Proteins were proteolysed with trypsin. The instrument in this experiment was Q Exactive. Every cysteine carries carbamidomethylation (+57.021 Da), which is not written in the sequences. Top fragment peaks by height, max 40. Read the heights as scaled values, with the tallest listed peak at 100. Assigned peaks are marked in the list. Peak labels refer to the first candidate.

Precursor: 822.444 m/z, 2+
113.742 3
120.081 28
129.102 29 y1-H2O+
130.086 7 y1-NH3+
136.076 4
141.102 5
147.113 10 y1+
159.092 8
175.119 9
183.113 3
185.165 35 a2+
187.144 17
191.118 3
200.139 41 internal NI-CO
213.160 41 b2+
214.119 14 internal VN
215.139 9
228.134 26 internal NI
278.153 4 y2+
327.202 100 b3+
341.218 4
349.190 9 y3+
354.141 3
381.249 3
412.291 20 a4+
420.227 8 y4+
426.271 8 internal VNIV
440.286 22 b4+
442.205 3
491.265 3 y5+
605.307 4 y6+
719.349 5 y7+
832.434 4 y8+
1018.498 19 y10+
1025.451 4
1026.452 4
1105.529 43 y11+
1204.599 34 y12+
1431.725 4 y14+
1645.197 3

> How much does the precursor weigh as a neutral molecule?
Take the m/z, subtract 1.00728, multiply what remains by 2, and you get 1642.873 Da.

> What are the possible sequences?
IVNIVSGELNNAAAMK
Estimated probability: 99%
Alternative assignments: none found

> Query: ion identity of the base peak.
You are looking at b3+ at m/z 327.202, which corresponds to the first 3 residues (IVN), charge 1+.

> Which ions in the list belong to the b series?
b2, b3 and b4.

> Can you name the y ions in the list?
y1, y2, y3, y4, y5, y6, y7, y8, y10, y11, y12 and y14.